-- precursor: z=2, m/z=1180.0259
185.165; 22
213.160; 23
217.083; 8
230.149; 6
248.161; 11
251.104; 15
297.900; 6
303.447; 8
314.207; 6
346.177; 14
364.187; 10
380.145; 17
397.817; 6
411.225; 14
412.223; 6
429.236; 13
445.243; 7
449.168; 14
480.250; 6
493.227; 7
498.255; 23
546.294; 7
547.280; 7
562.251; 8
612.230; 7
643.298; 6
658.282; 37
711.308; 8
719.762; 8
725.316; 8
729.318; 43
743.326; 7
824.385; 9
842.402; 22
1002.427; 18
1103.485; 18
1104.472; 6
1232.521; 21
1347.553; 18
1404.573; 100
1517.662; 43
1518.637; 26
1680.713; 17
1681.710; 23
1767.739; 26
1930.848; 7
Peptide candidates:
1) LVTDYSYLGDETC(+57.02)IAC(+57.02)SYTK, 99%
Modified residues: carbamidomethylation on C13 and carbamidomethylation on C16 | Calculated mass: 2358.0396 Da | Matched intensity: 82% | Bond coverage: 17 of 19 | Order taken from the database: L1-V2, T19-K20
Matched peaks: 185.165 -> a2, 213.160 -> b2, 217.083 -> TD internal, 230.149 -> y2-H2O, 248.161 -> y2, 251.104 -> YS internal, 314.207 -> b3, 346.177 -> SYL-H2O internal, 364.187 -> SYL internal, 380.145 -> TDY internal, 411.225 -> y3, 412.223 -> y3 iso1, 429.236 -> b4, 480.250 -> y4-H2O, 498.255 -> y4, 658.282 -> y5, 711.308 -> y6-H2O, 729.318 -> y6, 824.385 -> b7-H2O, 842.402 -> b7, 1002.427 -> y8, 1103.485 -> y9, 1104.472 -> y9 iso1, 1232.521 -> y10, 1347.553 -> y11, 1404.573 -> y12, 1517.662 -> b13, 1680.713 -> y14, 1681.710 -> y14 iso1, 1767.739 -> y15, 1930.848 -> y16

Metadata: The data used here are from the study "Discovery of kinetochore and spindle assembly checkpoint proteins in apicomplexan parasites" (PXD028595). Organism of origin: Plasmodium berghei anka. Recorded for this sample: strain: ANKA; extract: immunoprecipitation (on-bead digest). Note that the instrument was Q Exactive HF.